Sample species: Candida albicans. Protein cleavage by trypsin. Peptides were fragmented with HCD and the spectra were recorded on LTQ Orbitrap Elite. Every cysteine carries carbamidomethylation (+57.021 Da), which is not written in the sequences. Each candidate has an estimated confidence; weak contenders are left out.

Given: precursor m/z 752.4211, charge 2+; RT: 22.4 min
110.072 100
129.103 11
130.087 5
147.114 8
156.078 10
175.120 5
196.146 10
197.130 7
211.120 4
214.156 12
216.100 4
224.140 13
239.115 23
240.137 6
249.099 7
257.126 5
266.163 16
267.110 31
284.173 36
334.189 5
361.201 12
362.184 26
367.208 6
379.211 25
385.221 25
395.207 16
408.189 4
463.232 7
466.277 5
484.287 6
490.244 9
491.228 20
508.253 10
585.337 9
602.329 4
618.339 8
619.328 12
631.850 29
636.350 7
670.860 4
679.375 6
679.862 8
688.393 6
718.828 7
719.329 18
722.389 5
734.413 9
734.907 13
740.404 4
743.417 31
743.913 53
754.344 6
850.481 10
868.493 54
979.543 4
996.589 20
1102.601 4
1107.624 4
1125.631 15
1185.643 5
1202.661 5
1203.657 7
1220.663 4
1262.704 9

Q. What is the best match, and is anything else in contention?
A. QLHEKPSVTVTHK
P(correct): 99%

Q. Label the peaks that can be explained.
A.
imm(H)	110.072
y1-H2O	129.103
y1-NH3	130.087
y1	147.114
internal TH-CO	211.120
a2	214.156
b2-H2O	224.140
internal TH	239.115
internal HE-H2O	249.099
y2-H2O	266.163
internal HE	267.110
y2	284.173
b3-H2O	361.201
b3-NH3	362.184
b6^2+	367.208
b3	379.211
y3	385.221
internal HEK	395.207
y4-H2O	466.277
y4	484.287
b4-H2O	490.244
b4-NH3	491.228
b4	508.253
y5	585.337
b11-NH3^2+	602.329
b5-H2O	618.339
b5-NH3	619.328
y11^2+	631.850
b5	636.350
b12-NH3^2+	670.860
b12^2+	679.375
y12^2+	688.393
precursor-H2O^2+	743.417
precursor-NH3^2+	743.913
y8-H2O	850.481
y8	868.493
y9	996.589
b10-NH3	1102.601
y10-H2O	1107.624
y10	1125.631
b11-H2O	1202.661
b11	1220.663

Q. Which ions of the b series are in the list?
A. b3, b4, b5, b6, b11 and b12.

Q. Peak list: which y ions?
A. y1, y2, y3, y4, y5, y8, y9, y10, y11 and y12.

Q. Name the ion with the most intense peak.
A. Peak m/z 110.072 -> imm(H): the immonium ion of histidine.